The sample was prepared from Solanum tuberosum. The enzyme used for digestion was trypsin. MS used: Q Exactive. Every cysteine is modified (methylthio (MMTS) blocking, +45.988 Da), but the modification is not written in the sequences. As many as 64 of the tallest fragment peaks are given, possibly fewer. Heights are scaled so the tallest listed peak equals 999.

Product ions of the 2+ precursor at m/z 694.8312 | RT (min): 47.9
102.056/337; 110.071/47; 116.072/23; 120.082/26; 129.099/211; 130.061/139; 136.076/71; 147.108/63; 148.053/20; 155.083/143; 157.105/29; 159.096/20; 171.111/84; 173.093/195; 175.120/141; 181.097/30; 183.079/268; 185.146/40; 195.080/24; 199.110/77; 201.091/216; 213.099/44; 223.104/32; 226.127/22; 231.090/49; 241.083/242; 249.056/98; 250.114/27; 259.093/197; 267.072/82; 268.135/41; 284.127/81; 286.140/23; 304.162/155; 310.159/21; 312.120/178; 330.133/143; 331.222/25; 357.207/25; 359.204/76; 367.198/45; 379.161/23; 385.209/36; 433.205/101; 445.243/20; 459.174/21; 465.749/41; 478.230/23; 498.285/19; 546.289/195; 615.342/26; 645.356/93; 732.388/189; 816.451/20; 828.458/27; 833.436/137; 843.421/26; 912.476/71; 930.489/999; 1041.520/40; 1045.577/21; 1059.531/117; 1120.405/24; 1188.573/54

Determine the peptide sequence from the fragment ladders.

The precursor at m/z 694.8312 with charge 2+ has a neutral mass of 1387.648 Da.

The y series goes from the C-terminus, and its starting value is water plus a proton (19.018):
y1 175.120: +156.102 = R
y2 304.162: +129.042 = E
y3 433.205: +129.043 = E
y4 546.289: +113.084 = L/I
y5 645.356: +99.067 = V
y6 732.388: +87.032 = S
y7 833.436: +101.048 = T
y8 930.489: +97.053 = P
y9 1059.531: +129.042 = E
y10 1188.573: +129.042 = E
Last y ion to whole peptide (MH+): 200.08 = possibly A + E (order not shown)

b series, read from the N-terminus, starting from a proton (1.007):
b2 201.091: +200.084 = possibly A + E (order not shown)
b3 330.133: +129.042 = E
b4 459.174: +129.041 = E

These singly charged ions give only part of the sequence: [200.084 Da]EEPTSVLEER. Any L could be I.

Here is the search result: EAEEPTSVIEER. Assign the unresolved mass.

The gap of 200.084 is EA, calculated 200.080.
Whole peptide: calculated 1387.647 Da, measured 1387.648.

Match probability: 0.99
Annotated peaks: y1 = 175.120, y2 = 304.162, y3 = 433.205, y4 = 546.289, y5 = 645.356, y6 = 732.388, y7 = 833.436, y8 = 930.489, y8²⁺ = 465.749, y9 = 1059.531, y10 = 1188.573, b2 = 201.091, b3 = 330.133, b4 = 459.174, y8-H2O = 912.476, y9-H2O = 1041.520, b2-H2O = 183.079, b3-H2O = 312.120, a1 = 102.056, a2 = 173.093, int. PT-H2O = 181.097, int. PT = 199.110, int. EE-H2O = 241.083, int. EE = 259.093, int. PTS = 286.140, int. PTSV = 385.209